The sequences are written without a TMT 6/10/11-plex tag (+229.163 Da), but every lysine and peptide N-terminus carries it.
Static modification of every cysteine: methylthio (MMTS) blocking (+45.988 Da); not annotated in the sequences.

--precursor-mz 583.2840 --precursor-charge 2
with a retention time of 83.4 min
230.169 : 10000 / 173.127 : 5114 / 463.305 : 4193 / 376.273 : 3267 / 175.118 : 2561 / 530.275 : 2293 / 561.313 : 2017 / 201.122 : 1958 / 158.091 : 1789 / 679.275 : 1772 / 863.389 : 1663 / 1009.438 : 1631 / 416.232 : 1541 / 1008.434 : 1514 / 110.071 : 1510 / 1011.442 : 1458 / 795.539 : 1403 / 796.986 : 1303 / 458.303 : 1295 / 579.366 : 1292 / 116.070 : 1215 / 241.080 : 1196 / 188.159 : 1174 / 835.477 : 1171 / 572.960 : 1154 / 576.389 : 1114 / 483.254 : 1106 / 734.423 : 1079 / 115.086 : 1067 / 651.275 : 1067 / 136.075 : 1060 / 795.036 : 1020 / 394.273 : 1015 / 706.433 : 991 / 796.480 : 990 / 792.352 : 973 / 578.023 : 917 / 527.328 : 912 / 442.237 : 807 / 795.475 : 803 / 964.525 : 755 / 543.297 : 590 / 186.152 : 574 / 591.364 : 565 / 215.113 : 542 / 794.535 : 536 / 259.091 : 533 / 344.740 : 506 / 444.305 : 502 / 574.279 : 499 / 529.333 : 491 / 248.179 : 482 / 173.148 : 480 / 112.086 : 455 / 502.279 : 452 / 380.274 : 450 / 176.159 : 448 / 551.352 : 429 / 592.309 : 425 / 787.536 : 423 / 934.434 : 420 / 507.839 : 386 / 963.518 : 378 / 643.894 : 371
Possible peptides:
- GENCIAAGR, 99%
Explained intensity: 32%; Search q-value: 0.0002; Observed mass: 1164.553 Da
Identified fragments: 175.12 -> y1, 416.23 -> b2, 530.28 -> b3, 679.28 -> b4, 792.35 -> b5, 863.39 -> b6, 934.43 -> b7, 158.09 -> y1-NH3, 215.11 -> y2-NH3, 502.28 -> a3, 651.28 -> a4, 574.28 -> precursor-H2O^2+, 112.09 -> immonium R-NH3, 230.17 -> whole tag

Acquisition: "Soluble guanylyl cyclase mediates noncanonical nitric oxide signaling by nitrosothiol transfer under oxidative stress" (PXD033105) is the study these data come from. The study covers Mus musculus and Rattus norvegicus. The peptides come from proteins digested with trypsin. Analysis was carried out on Q Exactive HF.